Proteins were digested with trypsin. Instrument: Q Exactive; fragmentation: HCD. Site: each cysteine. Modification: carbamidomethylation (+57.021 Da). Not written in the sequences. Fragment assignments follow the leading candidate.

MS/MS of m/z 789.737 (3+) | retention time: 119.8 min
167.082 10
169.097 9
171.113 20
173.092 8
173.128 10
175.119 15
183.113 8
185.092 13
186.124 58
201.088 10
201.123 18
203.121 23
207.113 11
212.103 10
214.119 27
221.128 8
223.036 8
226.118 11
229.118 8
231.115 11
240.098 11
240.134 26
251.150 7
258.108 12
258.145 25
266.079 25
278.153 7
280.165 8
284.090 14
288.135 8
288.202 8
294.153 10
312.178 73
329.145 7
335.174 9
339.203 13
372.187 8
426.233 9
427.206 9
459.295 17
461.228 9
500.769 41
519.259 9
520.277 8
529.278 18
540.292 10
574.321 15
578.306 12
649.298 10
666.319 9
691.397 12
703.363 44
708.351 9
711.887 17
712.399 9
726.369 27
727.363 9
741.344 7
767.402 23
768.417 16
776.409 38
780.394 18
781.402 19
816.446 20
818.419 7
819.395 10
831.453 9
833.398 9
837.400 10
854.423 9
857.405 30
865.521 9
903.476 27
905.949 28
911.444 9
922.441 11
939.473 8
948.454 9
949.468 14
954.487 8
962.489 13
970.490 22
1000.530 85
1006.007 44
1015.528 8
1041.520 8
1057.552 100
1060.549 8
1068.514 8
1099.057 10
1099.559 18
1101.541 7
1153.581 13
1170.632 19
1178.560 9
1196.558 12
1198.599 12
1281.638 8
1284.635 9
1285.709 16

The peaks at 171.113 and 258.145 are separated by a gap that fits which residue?
The spacing comes out at 87.032. That corresponds to serine (S), residue mass 87.032.

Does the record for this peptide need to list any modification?
Nope.

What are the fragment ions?
171.113 [b2] | 175.119 [y1] | 240.134 [b3-H2O] | 258.145 [b3] | 312.178 [y2] | 339.203 [b4-H2O] | 372.187 [internal QKD] | 426.233 [b5-H2O] | 427.206 [y3] | 540.292 [y4] | 708.351 [y5-H2O] | 726.369 [y5] | 767.402 [y12-H2O++] | 776.409 [y12++] | 857.405 [y6] | 905.949 [y15++] | 962.489 [y16++] | 970.490 [y7] | 1006.007 [y17++] | 1041.520 [b11] | 1099.057 [y19++] | 1099.559 [y19++ isotope] | 1198.599 [y9] | 1284.635 [b13]

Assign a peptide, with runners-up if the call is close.
- GLSVSLSGDPQKDIIMWLDHR: 0.90

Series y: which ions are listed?
y1, y2, y3, y4, y5, y6, y7, y9, y12, y15, y16, y17 and y19.

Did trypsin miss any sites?
Yes, 1; the enzyme did not cut after K12.

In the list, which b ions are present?
b2, b3, b11 and b13.